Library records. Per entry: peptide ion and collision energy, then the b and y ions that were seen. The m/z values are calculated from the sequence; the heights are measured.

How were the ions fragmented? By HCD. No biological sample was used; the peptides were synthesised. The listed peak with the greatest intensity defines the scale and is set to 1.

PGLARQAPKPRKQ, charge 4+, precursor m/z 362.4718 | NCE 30
peak_mz 147.076 | int 0.09 | ion y(1)
peak_mz 155.081 | int 0.09 | ion b(2)
peak_mz 248.156 | int 0.03 | ion b(5)++
peak_mz 264.666 | int 0.13 | ion y(4)++
peak_mz 268.166 | int 0.03 | ion b(3)
peak_mz 275.171 | int 0.03 | ion y(2)
peak_mz 312.185 | int 0.12 | ion b(6)++
peak_mz 347.703 | int 0.24 | ion b(7)++
peak_mz 377.240 | int 0.06 | ion y(6)++
peak_mz 393.907 | int 0.02 | ion y(10)+++
peak_mz 396.230 | int 0.02 | ion b(8)++
peak_mz 412.759 | int 0.02 | ion y(7)++
peak_mz 431.272 | int 0.04 | ion y(3)
peak_mz 431.602 | int 0.10 | ion y(11)+++
peak_mz 434.270 | int 0.06 | ion b(12)+++
peak_mz 450.609 | int 0.86 | ion y(12)+++
peak_mz 460.277 | int 0.04 | ion b(9)++
peak_mz 508.804 | int 0.03 | ion b(10)++
peak_mz 528.325 | int 1.00 | ion y(4)
peak_mz 590.357 | int 0.10 | ion y(10)++
peak_mz 623.362 | int 0.03 | ion b(6)
peak_mz 656.420 | int 0.08 | ion y(5)
peak_mz 694.399 | int 0.08 | ion b(7)
peak_mz 753.473 | int 0.12 | ion y(6)
peak_mz 824.510 | int 0.02 | ion y(7)

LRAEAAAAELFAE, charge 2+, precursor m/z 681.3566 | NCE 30
peak_mz 148.060 | int 0.26 | ion y(1)
peak_mz 219.098 | int 0.34 | ion y(2)
peak_mz 342.195 | int 0.06 | ion b(7)++
peak_mz 366.166 | int 0.12 | ion y(3)
peak_mz 377.714 | int 0.18 | ion b(8)++
peak_mz 442.235 | int 0.41 | ion b(9)++
peak_mz 470.272 | int 0.01 | ion b(4)
peak_mz 479.250 | int 0.03 | ion y(4)
peak_mz 498.777 | int 0.18 | ion b(10)++
peak_mz 541.309 | int 0.03 | ion b(5)
peak_mz 572.311 | int 0.04 | ion b(11)++
peak_mz 612.346 | int 0.07 | ion b(6)
peak_mz 683.383 | int 0.18 | ion b(7)
peak_mz 754.421 | int 0.18 | ion b(8)
peak_mz 883.463 | int 1.00 | ion b(9)
peak_mz 996.547 | int 0.75 | ion b(10)
peak_mz 1143.616 | int 0.28 | ion b(11)
peak_mz 1214.653 | int 0.04 | ion b(12)

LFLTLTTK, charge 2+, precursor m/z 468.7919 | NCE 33
peak_mz 147.113 | int 0.26 | ion y(1)
peak_mz 248.160 | int 0.33 | ion y(2)
peak_mz 261.160 | int 0.33 | ion b(2)
peak_mz 349.208 | int 0.33 | ion y(3)
peak_mz 462.292 | int 0.15 | ion y(4)
peak_mz 563.340 | int 0.41 | ion y(5)
peak_mz 676.424 | int 1.00 | ion y(6)
peak_mz 823.492 | int 0.34 | ion y(7)

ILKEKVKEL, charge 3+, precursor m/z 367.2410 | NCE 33
peak_mz 132.102 | int 0.40 | ion y(1)
peak_mz 227.175 | int 0.11 | ion b(2)
peak_mz 389.239 | int 0.91 | ion y(3)
peak_mz 437.274 | int 0.93 | ion y(7)++
peak_mz 484.313 | int 0.07 | ion b(4)
peak_mz 484.811 | int 0.12 | ion b(8)++
peak_mz 488.308 | int 0.25 | ion y(4)
peak_mz 493.816 | int 0.37 | ion y(8)++
peak_mz 616.403 | int 0.39 | ion y(5)
peak_mz 745.445 | int 1.00 | ion y(6)
peak_mz 873.540 | int 0.55 | ion y(7)

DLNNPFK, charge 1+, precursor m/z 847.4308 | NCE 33
peak_mz 147.113 | int 0.29 | ion y(1)
peak_mz 229.118 | int 0.14 | ion b(2)
peak_mz 294.181 | int 0.14 | ion y(2)
peak_mz 343.161 | int 0.16 | ion b(3)
peak_mz 391.234 | int 1.00 | ion y(3)
peak_mz 457.204 | int 0.19 | ion b(4)
peak_mz 505.277 | int 0.16 | ion y(4)
peak_mz 554.257 | int 0.07 | ion b(5)
peak_mz 619.320 | int 0.11 | ion y(5)
peak_mz 732.404 | int 0.09 | ion y(6)